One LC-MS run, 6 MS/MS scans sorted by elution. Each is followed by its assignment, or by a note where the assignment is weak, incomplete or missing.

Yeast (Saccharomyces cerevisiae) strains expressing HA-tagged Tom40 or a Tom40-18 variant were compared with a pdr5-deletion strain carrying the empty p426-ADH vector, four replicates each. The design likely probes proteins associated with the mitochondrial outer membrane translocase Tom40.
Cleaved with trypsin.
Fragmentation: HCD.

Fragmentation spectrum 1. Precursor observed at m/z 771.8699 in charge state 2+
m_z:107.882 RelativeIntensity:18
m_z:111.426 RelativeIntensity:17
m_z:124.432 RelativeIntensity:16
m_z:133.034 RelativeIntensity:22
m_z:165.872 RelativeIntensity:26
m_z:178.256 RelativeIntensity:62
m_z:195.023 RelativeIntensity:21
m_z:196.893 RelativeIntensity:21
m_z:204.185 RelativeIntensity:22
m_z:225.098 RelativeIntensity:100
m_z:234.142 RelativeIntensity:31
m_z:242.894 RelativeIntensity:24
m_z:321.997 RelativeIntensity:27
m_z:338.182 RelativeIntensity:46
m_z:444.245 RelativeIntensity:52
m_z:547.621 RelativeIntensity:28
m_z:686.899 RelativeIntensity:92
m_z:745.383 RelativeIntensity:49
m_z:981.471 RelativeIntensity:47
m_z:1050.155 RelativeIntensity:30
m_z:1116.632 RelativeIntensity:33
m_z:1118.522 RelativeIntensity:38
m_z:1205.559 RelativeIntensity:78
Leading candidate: SHISHGSAC[+71.0371]ASVTSK
P(correct): 90%
Ion assignments:
m_z:107.882 RelativeIntensity:18 ion:none
m_z:111.426 RelativeIntensity:17 ion:none
m_z:124.432 RelativeIntensity:16 ion:none
m_z:133.034 RelativeIntensity:22 ion:none
m_z:165.872 RelativeIntensity:26 ion:none
m_z:178.256 RelativeIntensity:62 ion:none
m_z:195.023 RelativeIntensity:21 ion:none
m_z:196.893 RelativeIntensity:21 ion:none
m_z:204.185 RelativeIntensity:22 ion:none
m_z:225.098 RelativeIntensity:100 ion:b2
m_z:234.142 RelativeIntensity:31 ion:y2
m_z:242.894 RelativeIntensity:24 ion:none
m_z:321.997 RelativeIntensity:27 ion:none
m_z:338.182 RelativeIntensity:46 ion:b3
m_z:444.245 RelativeIntensity:52 ion:none
m_z:547.621 RelativeIntensity:28 ion:none
m_z:686.899 RelativeIntensity:92 ion:none
m_z:745.383 RelativeIntensity:49 ion:none
m_z:981.471 RelativeIntensity:47 ion:y10
m_z:1050.155 RelativeIntensity:30 ion:none
m_z:1116.632 RelativeIntensity:33 ion:none
m_z:1118.522 RelativeIntensity:38 ion:y11
m_z:1205.559 RelativeIntensity:78 ion:y12

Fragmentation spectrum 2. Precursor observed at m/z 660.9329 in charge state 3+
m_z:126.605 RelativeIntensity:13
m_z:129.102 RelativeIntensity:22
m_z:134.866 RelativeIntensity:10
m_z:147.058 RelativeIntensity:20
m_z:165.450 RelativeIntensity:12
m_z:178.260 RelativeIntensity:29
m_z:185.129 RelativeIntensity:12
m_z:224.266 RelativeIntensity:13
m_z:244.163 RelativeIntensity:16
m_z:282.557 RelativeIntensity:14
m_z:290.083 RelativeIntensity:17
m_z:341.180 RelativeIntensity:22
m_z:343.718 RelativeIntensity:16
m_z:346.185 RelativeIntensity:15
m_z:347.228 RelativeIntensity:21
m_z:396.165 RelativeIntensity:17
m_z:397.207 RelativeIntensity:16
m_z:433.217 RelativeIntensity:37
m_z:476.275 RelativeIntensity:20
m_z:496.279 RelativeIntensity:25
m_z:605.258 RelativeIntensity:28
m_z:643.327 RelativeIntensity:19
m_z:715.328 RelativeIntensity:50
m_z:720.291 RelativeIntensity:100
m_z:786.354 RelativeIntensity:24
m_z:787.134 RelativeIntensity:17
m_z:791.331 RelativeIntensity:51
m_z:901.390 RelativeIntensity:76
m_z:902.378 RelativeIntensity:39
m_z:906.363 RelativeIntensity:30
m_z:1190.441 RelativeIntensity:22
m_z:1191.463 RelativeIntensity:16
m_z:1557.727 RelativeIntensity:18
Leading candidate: KVDADADADC[+71.0371]DAN[+0.9840]GDSNGR
P(correct): 90%
Ion assignments:
m_z:126.605 RelativeIntensity:13 ion:none
m_z:129.102 RelativeIntensity:22 ion:none
m_z:134.866 RelativeIntensity:10 ion:none
m_z:147.058 RelativeIntensity:20 ion:none
m_z:165.450 RelativeIntensity:12 ion:none
m_z:178.260 RelativeIntensity:29 ion:none
m_z:185.129 RelativeIntensity:12 ion:none
m_z:224.266 RelativeIntensity:13 ion:none
m_z:244.163 RelativeIntensity:16 ion:none
m_z:282.557 RelativeIntensity:14 ion:none
m_z:290.083 RelativeIntensity:17 ion:int. DC[+71.0371]
m_z:341.180 RelativeIntensity:22 ion:none
m_z:343.718 RelativeIntensity:16 ion:none
m_z:346.185 RelativeIntensity:15 ion:y3
m_z:347.228 RelativeIntensity:21 ion:none
m_z:396.165 RelativeIntensity:17 ion:y8++
m_z:397.207 RelativeIntensity:16 ion:b4-NH3
m_z:433.217 RelativeIntensity:37 ion:y4
m_z:476.275 RelativeIntensity:20 ion:none
m_z:496.279 RelativeIntensity:25 ion:none
m_z:605.258 RelativeIntensity:28 ion:y6
m_z:643.327 RelativeIntensity:19 ion:none
m_z:715.328 RelativeIntensity:50 ion:b7
m_z:720.291 RelativeIntensity:100 ion:y7
m_z:786.354 RelativeIntensity:24 ion:b8
m_z:787.134 RelativeIntensity:17 ion:none
m_z:791.331 RelativeIntensity:51 ion:y8
m_z:901.390 RelativeIntensity:76 ion:b9
m_z:902.378 RelativeIntensity:39 ion:none
m_z:906.363 RelativeIntensity:30 ion:y9
m_z:1190.441 RelativeIntensity:22 ion:b11
m_z:1191.463 RelativeIntensity:16 ion:none
m_z:1557.727 RelativeIntensity:18 ion:none

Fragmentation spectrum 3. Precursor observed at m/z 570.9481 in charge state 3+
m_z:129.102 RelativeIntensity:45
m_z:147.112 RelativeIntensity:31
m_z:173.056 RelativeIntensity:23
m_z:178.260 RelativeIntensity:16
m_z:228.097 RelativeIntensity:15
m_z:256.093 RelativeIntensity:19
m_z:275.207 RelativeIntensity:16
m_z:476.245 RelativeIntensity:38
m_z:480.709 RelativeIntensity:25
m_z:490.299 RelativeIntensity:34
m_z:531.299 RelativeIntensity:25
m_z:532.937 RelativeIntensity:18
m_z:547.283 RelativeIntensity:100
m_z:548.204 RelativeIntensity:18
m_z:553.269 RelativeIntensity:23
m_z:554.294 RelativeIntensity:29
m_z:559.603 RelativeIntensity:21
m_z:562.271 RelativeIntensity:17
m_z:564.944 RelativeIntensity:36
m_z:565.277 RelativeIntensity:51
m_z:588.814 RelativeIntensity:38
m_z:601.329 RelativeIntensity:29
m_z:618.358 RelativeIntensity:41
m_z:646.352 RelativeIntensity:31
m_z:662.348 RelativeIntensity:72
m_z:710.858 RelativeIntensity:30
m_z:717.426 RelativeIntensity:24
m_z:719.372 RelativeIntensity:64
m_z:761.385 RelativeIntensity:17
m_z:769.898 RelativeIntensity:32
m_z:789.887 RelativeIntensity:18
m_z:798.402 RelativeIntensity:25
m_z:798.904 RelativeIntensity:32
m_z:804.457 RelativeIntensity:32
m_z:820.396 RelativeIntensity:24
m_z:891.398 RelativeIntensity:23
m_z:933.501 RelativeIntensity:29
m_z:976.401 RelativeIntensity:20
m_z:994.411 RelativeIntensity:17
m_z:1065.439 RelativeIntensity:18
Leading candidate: N[Deamidated]GTNFDKESVQNTKK
P(correct): 98%
Formula: C71H115N21O28; Error: +0.2 ppm; Cleavages seen: 13 of 14
Ion assignments:
m_z:129.102 RelativeIntensity:45 ion:y1-H2O
m_z:147.112 RelativeIntensity:31 ion:y1
m_z:173.056 RelativeIntensity:23 ion:b2
m_z:178.260 RelativeIntensity:16 ion:none
m_z:228.097 RelativeIntensity:15 ion:none
m_z:256.093 RelativeIntensity:19 ion:b3-H2O
m_z:275.207 RelativeIntensity:16 ion:y2
m_z:476.245 RelativeIntensity:38 ion:none
m_z:480.709 RelativeIntensity:25 ion:none
m_z:490.299 RelativeIntensity:34 ion:y4
m_z:531.299 RelativeIntensity:25 ion:y9++
m_z:532.937 RelativeIntensity:18 ion:none
m_z:547.283 RelativeIntensity:100 ion:none
m_z:548.204 RelativeIntensity:18 ion:none
m_z:553.269 RelativeIntensity:23 ion:none
m_z:554.294 RelativeIntensity:29 ion:none
m_z:559.603 RelativeIntensity:21 ion:none
m_z:562.271 RelativeIntensity:17 ion:none
m_z:564.944 RelativeIntensity:36 ion:p-H2O+++
m_z:565.277 RelativeIntensity:51 ion:p-NH3+++
m_z:588.814 RelativeIntensity:38 ion:y10++
m_z:601.329 RelativeIntensity:29 ion:y5-NH3
m_z:618.358 RelativeIntensity:41 ion:y5
m_z:646.352 RelativeIntensity:31 ion:none
m_z:662.348 RelativeIntensity:72 ion:y11++
m_z:710.858 RelativeIntensity:30 ion:y12-NH3++
m_z:717.426 RelativeIntensity:24 ion:y6
m_z:719.372 RelativeIntensity:64 ion:y12++
m_z:761.385 RelativeIntensity:17 ion:y13-NH3++
m_z:769.898 RelativeIntensity:32 ion:y13++
m_z:789.887 RelativeIntensity:18 ion:y14-NH3++
m_z:798.402 RelativeIntensity:25 ion:y14++
m_z:798.904 RelativeIntensity:32 ion:y14++ 13C
m_z:804.457 RelativeIntensity:32 ion:y7
m_z:820.396 RelativeIntensity:24 ion:none
m_z:891.398 RelativeIntensity:23 ion:none
m_z:933.501 RelativeIntensity:29 ion:y8
m_z:976.401 RelativeIntensity:20 ion:b9-H2O
m_z:994.411 RelativeIntensity:17 ion:b9
m_z:1065.439 RelativeIntensity:18 ion:none

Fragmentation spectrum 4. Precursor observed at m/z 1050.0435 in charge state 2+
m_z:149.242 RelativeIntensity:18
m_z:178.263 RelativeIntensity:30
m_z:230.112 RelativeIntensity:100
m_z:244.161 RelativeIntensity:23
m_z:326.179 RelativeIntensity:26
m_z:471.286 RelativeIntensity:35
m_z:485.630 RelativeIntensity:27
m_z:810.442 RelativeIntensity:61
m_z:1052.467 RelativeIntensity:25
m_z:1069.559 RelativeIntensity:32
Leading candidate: VTFPIDQDISATPQNPNLK via the M+1 peak
P(correct): 60%
Lower-ranked matches: other (confidence 40%)
Ion assignments:
m_z:149.242 RelativeIntensity:18 ion:none
m_z:178.263 RelativeIntensity:30 ion:none
m_z:230.112 RelativeIntensity:100 ion:none
m_z:244.161 RelativeIntensity:23 ion:none
m_z:326.179 RelativeIntensity:26 ion:none
m_z:471.286 RelativeIntensity:35 ion:y4
m_z:485.630 RelativeIntensity:27 ion:none
m_z:810.442 RelativeIntensity:61 ion:y7
m_z:1052.467 RelativeIntensity:25 ion:none
m_z:1069.559 RelativeIntensity:32 ion:y10

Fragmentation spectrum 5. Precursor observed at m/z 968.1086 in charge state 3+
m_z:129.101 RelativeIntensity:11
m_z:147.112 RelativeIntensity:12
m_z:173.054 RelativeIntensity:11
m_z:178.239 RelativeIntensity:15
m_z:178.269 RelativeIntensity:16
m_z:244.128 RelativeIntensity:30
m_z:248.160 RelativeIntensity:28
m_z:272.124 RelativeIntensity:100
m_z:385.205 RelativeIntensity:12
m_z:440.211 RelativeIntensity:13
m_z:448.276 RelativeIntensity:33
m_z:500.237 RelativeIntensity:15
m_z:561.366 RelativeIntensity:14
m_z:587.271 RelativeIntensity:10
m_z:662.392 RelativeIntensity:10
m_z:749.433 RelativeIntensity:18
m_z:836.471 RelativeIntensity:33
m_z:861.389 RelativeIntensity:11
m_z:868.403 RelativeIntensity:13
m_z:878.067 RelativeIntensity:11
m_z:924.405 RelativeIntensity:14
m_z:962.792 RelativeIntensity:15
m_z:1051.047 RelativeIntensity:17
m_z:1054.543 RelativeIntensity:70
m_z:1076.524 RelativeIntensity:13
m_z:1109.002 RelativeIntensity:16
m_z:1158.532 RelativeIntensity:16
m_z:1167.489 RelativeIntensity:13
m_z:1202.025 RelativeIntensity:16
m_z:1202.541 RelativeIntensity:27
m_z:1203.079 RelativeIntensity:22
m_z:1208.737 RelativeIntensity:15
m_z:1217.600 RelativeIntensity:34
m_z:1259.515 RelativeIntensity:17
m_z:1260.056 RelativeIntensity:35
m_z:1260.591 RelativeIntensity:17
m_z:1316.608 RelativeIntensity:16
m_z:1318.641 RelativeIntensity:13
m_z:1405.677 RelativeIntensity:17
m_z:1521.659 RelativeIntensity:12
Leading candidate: DGVLDSVTDQDSKDSTYSMSSTLSLTK, carrying a sodium ion in place of a proton (+21.982 Da) at an undetermined site
P(correct): 90%
Ion assignments:
m_z:129.101 RelativeIntensity:11 ion:y1-H2O
m_z:147.112 RelativeIntensity:12 ion:y1
m_z:173.054 RelativeIntensity:11 ion:b2
m_z:178.239 RelativeIntensity:15 ion:none
m_z:178.269 RelativeIntensity:16 ion:none
m_z:244.128 RelativeIntensity:30 ion:a3
m_z:248.160 RelativeIntensity:28 ion:y2
m_z:272.124 RelativeIntensity:100 ion:b3
m_z:385.205 RelativeIntensity:12 ion:b4
m_z:440.211 RelativeIntensity:13 ion:none
m_z:448.276 RelativeIntensity:33 ion:y4
m_z:500.237 RelativeIntensity:15 ion:b5
m_z:561.366 RelativeIntensity:14 ion:y5
m_z:587.271 RelativeIntensity:10 ion:b6
m_z:662.392 RelativeIntensity:10 ion:none
m_z:749.433 RelativeIntensity:18 ion:y7
m_z:836.471 RelativeIntensity:33 ion:y8
m_z:861.389 RelativeIntensity:11 ion:none
m_z:868.403 RelativeIntensity:13 ion:none
m_z:878.067 RelativeIntensity:11 ion:none
m_z:924.405 RelativeIntensity:14 ion:b9
m_z:962.792 RelativeIntensity:15 ion:none
m_z:1051.047 RelativeIntensity:17 ion:none
m_z:1054.543 RelativeIntensity:70 ion:y10
m_z:1076.524 RelativeIntensity:13 ion:none
m_z:1109.002 RelativeIntensity:16 ion:y20++
m_z:1158.532 RelativeIntensity:16 ion:y21++
m_z:1167.489 RelativeIntensity:13 ion:b11
m_z:1202.025 RelativeIntensity:16 ion:y22++
m_z:1202.541 RelativeIntensity:27 ion:none
m_z:1203.079 RelativeIntensity:22 ion:none
m_z:1208.737 RelativeIntensity:15 ion:none
m_z:1217.600 RelativeIntensity:34 ion:y11
m_z:1259.515 RelativeIntensity:17 ion:none
m_z:1260.056 RelativeIntensity:35 ion:none
m_z:1260.591 RelativeIntensity:17 ion:none
m_z:1316.608 RelativeIntensity:16 ion:none
m_z:1318.641 RelativeIntensity:13 ion:y12
m_z:1405.677 RelativeIntensity:17 ion:y13
m_z:1521.659 RelativeIntensity:12 ion:none

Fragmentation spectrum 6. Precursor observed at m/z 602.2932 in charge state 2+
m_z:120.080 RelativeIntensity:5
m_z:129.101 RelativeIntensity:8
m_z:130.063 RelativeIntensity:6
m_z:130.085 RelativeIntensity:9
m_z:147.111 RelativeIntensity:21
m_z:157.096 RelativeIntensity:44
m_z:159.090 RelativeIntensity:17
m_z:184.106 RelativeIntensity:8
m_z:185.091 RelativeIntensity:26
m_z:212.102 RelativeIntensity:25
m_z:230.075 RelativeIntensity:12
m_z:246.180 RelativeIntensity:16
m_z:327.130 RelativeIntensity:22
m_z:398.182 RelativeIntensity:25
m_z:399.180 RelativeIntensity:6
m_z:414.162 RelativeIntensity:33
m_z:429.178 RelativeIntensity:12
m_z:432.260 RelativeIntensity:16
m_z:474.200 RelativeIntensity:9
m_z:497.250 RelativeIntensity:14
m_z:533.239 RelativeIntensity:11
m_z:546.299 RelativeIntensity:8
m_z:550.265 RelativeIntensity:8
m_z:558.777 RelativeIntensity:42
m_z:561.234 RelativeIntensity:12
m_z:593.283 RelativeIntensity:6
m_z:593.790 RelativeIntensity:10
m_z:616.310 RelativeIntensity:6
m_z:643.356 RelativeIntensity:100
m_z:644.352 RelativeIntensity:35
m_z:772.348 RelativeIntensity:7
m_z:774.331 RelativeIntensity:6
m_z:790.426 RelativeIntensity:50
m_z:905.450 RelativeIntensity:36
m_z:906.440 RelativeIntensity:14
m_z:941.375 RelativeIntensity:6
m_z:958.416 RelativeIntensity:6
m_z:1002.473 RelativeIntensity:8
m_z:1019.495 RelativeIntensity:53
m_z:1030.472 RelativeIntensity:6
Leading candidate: SPNDFPNWVK
P(correct): 99%
Formula: C56H78N14O16; Error: -0.1 ppm; Cleavages seen: 9 of 9; Specificity: one end was not made by the enzyme
Ion assignments:
m_z:120.080 RelativeIntensity:5 ion:imm. F
m_z:129.101 RelativeIntensity:8 ion:y1-H2O
m_z:130.063 RelativeIntensity:6 ion:none
m_z:130.085 RelativeIntensity:9 ion:y1-NH3
m_z:147.111 RelativeIntensity:21 ion:y1
m_z:157.096 RelativeIntensity:44 ion:a2
m_z:159.090 RelativeIntensity:17 ion:imm. W
m_z:184.106 RelativeIntensity:8 ion:int. PN-CO
m_z:185.091 RelativeIntensity:26 ion:b2
m_z:212.102 RelativeIntensity:25 ion:int. PN
m_z:230.075 RelativeIntensity:12 ion:int. ND
m_z:246.180 RelativeIntensity:16 ion:y2
m_z:327.130 RelativeIntensity:22 ion:int. PND
m_z:398.182 RelativeIntensity:25 ion:int. PNW
m_z:399.180 RelativeIntensity:6 ion:none
m_z:414.162 RelativeIntensity:33 ion:b4
m_z:429.178 RelativeIntensity:12 ion:none
m_z:432.260 RelativeIntensity:16 ion:y3
m_z:474.200 RelativeIntensity:9 ion:int. PNDF
m_z:497.250 RelativeIntensity:14 ion:int. PNWV
m_z:533.239 RelativeIntensity:11 ion:a5
m_z:546.299 RelativeIntensity:8 ion:y4
m_z:550.265 RelativeIntensity:8 ion:y9-NH3++
m_z:558.777 RelativeIntensity:42 ion:y9++
m_z:561.234 RelativeIntensity:12 ion:b5
m_z:593.283 RelativeIntensity:6 ion:p-H2O++
m_z:593.790 RelativeIntensity:10 ion:none
m_z:616.310 RelativeIntensity:6 ion:none
m_z:643.356 RelativeIntensity:100 ion:y5
m_z:644.352 RelativeIntensity:35 ion:none
m_z:772.348 RelativeIntensity:7 ion:none
m_z:774.331 RelativeIntensity:6 ion:none
m_z:790.426 RelativeIntensity:50 ion:y6
m_z:905.450 RelativeIntensity:36 ion:y7
m_z:906.440 RelativeIntensity:14 ion:none
m_z:941.375 RelativeIntensity:6 ion:b8-NH3
m_z:958.416 RelativeIntensity:6 ion:b8
m_z:1002.473 RelativeIntensity:8 ion:y8-NH3
m_z:1019.495 RelativeIntensity:53 ion:y8
m_z:1030.472 RelativeIntensity:6 ion:none